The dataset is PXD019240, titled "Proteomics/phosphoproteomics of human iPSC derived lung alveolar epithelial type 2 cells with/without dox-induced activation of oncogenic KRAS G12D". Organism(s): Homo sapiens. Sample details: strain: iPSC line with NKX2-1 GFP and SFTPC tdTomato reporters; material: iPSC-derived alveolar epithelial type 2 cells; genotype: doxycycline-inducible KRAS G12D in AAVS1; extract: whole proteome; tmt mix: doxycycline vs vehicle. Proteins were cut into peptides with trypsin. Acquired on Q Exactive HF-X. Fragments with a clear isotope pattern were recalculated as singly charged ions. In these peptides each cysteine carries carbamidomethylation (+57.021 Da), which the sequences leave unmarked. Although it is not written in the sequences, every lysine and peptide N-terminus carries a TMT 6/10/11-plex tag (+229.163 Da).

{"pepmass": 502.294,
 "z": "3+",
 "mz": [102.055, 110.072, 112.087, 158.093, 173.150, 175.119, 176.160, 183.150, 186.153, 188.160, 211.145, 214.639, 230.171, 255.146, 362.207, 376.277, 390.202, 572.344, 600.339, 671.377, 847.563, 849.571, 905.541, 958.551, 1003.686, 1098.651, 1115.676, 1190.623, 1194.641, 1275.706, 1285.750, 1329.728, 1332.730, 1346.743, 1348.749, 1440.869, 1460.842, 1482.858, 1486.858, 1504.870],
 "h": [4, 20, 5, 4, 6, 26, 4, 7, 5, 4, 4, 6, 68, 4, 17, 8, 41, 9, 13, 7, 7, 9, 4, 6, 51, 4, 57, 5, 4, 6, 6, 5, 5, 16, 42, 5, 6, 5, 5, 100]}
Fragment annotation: 175.12 y_1 +R, 905.54 y_6, 1115.68 y_8 +PL, 390.20 b_1 +C, 600.34 b_3 +PL, 671.38 b_4 +A, 158.09 y_1-NH3, 1098.65 y_8-NH3, 362.21 a_1, 572.34 a_3, 1504.87 prec, 112.09 immonium R-NH3, 230.17 intact tag
Candidates, best first:
  CPLASTNKR	98%
Modifications: only the fixed ones; Formula: C58[13C]8H115N17[15N]2O18S; Monoisotopic mass: 1503.8597 Da; Backbone bonds with an ion: 4 of 8; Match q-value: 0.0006; Protein: Protein POLR1D, isoform 2 (POLR1D, P0DPB5); Taxon: Homo sapiens